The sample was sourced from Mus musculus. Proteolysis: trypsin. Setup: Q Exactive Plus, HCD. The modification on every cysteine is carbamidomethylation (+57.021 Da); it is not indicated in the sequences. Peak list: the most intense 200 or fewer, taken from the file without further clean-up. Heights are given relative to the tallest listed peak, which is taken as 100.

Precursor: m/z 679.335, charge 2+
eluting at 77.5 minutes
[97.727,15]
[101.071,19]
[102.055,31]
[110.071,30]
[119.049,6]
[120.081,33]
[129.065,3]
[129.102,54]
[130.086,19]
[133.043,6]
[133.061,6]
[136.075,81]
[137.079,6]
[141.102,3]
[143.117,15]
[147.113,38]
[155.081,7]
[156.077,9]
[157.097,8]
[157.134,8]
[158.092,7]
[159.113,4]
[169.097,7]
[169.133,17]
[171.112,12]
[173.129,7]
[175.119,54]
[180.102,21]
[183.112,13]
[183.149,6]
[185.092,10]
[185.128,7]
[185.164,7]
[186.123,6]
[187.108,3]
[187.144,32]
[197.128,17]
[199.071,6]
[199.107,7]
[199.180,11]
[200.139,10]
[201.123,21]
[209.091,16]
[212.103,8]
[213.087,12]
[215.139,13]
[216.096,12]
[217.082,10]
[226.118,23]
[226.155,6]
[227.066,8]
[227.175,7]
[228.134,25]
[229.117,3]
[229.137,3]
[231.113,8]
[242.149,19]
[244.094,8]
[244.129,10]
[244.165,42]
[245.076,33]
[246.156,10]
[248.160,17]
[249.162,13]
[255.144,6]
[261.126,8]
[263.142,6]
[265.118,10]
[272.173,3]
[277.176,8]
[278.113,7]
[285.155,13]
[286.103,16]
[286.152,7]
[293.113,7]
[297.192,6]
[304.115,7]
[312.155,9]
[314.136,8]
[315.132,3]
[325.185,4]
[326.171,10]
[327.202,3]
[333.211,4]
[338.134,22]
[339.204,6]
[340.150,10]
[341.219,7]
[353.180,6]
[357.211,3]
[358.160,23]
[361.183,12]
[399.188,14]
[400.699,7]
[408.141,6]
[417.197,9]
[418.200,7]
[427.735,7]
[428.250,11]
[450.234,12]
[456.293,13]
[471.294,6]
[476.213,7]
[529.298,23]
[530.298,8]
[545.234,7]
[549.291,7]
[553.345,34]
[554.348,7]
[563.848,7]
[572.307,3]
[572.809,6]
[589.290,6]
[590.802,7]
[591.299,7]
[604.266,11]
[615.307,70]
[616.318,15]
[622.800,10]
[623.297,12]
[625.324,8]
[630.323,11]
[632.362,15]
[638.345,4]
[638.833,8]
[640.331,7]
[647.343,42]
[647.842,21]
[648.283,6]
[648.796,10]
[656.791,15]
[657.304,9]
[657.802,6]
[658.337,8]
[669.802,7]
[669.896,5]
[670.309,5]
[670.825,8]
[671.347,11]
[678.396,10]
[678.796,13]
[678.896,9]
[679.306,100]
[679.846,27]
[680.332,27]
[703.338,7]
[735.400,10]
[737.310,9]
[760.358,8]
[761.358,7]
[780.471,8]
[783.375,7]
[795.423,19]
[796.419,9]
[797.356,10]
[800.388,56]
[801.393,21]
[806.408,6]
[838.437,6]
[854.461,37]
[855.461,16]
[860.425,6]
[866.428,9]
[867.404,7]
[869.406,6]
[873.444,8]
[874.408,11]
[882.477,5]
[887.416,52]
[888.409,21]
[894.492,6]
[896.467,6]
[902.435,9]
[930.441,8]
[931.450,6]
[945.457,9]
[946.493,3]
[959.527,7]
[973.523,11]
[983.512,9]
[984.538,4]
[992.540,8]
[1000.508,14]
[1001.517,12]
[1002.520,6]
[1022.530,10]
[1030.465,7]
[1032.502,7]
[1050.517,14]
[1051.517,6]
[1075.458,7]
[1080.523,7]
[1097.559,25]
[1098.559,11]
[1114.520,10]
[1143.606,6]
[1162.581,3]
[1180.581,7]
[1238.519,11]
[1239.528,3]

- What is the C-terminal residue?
  That is arginine (R).

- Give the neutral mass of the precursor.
  From (m/z − 1.00728) × 2 we get 1356.655 Da.

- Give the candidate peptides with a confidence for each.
  EDLLSPVQDADR
Conf.: confident

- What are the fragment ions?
  101.07 imm Q | 102.06 a1 | 158.09 y1-17 | 175.12 y1 | 217.08 a2 | 227.07 b2-18 | 245.08 b2 | 340.15 b3-18 | 358.16 b3 | 361.18 y3 | 400.70 y7(2+) | 476.21 y4 | 604.27 y5 | 670.83 prec-17(2+) | 703.34 y6 | 800.39 y7 | 801.39 y7 isotope | 869.41 y8-18 | 887.42 y8 | 1000.51 y9 | 1001.52 y9 isotope | 1002.52 y9 2nd isotope | 1050.52 b10-18 | 1051.52 b10-18 isotope

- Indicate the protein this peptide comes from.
  SLIT and NTRK-like protein 5 (Slitrk5, Q810B7), residues 841 to 852.